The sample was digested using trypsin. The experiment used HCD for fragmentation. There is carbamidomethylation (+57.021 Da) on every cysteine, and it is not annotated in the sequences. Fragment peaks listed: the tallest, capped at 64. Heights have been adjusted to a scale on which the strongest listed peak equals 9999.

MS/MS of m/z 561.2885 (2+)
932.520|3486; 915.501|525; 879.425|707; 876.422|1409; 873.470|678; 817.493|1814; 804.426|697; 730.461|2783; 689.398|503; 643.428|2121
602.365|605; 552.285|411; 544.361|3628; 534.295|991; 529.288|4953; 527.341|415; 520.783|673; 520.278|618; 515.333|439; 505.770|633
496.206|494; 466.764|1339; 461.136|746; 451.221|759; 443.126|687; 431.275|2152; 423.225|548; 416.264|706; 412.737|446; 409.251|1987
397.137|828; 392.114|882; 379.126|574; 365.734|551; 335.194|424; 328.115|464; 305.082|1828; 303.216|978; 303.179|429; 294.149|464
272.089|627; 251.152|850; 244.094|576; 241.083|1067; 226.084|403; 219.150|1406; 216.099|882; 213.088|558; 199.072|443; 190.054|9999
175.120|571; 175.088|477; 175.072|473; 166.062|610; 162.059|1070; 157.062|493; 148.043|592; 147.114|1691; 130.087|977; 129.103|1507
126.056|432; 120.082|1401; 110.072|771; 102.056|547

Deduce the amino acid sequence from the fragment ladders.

For the precursor at m/z 561.2885 in charge state 2+, the neutral mass is 1120.562 Da.

Take water plus a proton (19.018) as the start and read the y series from the C-terminus:
y1 147.114: +128.096 = K
y2 303.216: +156.102 = R
y3 431.275: +128.059 = Q
y4 544.361: +113.086 = L/I
y5 643.428: +99.067 = V
y6 730.461: +87.033 = S
y7 817.493: +87.032 = S
y8 932.520: +115.027 = D
Subtract the last y ion from the whole peptide (MH+): 189.05 = M(+15.99) with the terminal +42.01

b fragments, read from the N-terminus, starting with one proton (1.007):
b1 190.054: +189.047 = M(+15.99) with the terminal +42.01
b2 305.082: +115.028 = D
b3 392.114: +87.032 = S

The matched peptide is [Acetyl]-M[Oxidation]DSSVIQRK, calculated mass 1120.555 Da. Caveat: nothing in these steps tells L from I.

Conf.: 0.99
Assigned peaks: 129.103: y1-H2O, 130.087: y1-NH3, 147.114: y1, 157.062: SS-H2O internal, 162.059: a1, 175.072: SS internal, 190.054: b1, 241.083: b2-CH4SO, 303.216: y2, 305.082: b2, 328.115: b3-CH4SO, 365.734: y6++, 392.114: b3, 409.251: y7++, 431.275: y3, 461.136: b4-H2O, 466.764: y8++, 529.288: precursor-CH4SO++, 544.361: y4, 552.285: precursor-H2O++, 643.428: y5, 730.461: y6, 817.493: y7, 915.501: y8-NH3, 932.520: y8